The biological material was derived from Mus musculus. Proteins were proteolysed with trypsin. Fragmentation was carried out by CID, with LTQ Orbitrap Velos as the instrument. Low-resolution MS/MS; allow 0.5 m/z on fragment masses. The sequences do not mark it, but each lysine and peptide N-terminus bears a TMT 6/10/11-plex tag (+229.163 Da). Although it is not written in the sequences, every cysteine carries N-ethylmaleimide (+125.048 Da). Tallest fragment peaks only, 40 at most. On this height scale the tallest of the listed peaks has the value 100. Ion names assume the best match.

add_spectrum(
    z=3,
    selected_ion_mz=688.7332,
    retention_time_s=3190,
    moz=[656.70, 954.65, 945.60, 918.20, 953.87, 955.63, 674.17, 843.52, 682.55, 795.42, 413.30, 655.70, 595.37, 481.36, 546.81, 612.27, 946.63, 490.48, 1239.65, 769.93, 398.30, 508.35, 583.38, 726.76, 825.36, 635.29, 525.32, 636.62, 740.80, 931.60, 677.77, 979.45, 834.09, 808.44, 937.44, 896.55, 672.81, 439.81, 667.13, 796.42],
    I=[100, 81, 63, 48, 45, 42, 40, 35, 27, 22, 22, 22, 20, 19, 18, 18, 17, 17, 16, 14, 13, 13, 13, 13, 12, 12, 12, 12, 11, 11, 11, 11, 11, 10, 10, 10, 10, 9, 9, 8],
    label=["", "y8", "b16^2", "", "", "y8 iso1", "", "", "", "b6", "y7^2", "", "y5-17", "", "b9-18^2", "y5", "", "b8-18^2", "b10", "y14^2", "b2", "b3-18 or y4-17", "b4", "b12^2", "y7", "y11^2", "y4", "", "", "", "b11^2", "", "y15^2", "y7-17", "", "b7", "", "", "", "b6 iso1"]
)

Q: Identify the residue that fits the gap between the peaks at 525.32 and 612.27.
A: The spacing comes out at 86.95. That corresponds to serine (S), residue mass 87.03.

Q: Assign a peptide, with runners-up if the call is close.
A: PAQGVITTLENVSPPRR
Certainty: firm, 99%

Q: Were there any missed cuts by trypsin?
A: Yes; the enzyme missed 1, after R16.

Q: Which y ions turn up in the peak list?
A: y4, y5, y7, y8, y11, y14 and y15.

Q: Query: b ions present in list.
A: b2, b4, b6, b7, b10, b11, b12 and b16.